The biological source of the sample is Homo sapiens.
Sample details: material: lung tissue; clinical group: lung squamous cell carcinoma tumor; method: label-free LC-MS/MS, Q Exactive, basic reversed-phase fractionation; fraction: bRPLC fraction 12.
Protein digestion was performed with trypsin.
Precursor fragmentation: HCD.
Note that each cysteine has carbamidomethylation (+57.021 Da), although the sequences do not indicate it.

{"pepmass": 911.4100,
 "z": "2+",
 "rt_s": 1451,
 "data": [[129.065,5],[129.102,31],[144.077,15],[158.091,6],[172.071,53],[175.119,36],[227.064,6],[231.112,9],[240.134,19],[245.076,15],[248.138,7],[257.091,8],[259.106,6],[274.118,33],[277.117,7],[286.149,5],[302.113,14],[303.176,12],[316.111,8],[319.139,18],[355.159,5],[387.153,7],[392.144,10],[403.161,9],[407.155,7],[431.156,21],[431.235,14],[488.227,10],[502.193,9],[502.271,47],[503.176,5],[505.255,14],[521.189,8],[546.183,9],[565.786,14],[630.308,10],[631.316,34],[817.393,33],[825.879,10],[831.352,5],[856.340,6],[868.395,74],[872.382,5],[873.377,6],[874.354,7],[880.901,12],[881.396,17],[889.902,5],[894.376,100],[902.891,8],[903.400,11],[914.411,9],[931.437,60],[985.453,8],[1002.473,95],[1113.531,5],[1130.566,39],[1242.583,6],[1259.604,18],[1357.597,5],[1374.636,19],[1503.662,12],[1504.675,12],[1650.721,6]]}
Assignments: y_1 +R (175.119) | y_2 +Q (303.176) | y_3 +Q (431.235) | y_4 +A (502.271) | y_5 +E (631.316) | y_6 +W (817.393) | y_7 +N (931.437) | y_8 +A (1002.473) | y_9 +K (1130.566) | y_9^2 (565.786) | y_10 +E (1259.604) | y_10^2 (630.308) | y_11 +D (1374.636) | y_13^2 +FE (825.879) | b_1 +[Carbamyl]-Q (172.071) | b_2 +F (319.139) | y_1-NH3 (158.091) | y_2-NH3 (286.149) | y_7-NH3 (914.411) | y_8-NH3 (985.453) | y_9-NH3 (1113.531) | y_10-NH3 (1242.583) | y_11-NH3 (1357.597) | b_2-NH3 (302.113) | b_3-NH3 (431.156) | b_4-NH3 (546.183) | b_7-H2O (873.377) | b_7-NH3 (874.354) | a_1 (144.077) | precursor-NH3^2 (902.891) | internal ED-H2O (227.064) | internal ED (245.076) | internal FE-H2O (259.106) | internal FE (277.117) | internal FED (392.144) | internal FEDE (521.189) | precursor-NH3^2 M+1 (903.400)
Putative peptide: [Carbamyl]-QFEDEKANWEAQQR [almost certain, 99%]
PTMs: carbamylation on the N-terminus | Elemental formula: C77H112N24O28 | Error: -1.3 ppm | Explained intensity: 61% | Cleavages seen: 13 of 13 | Species: Homo sapiens | Observed mass: 1820.805 Da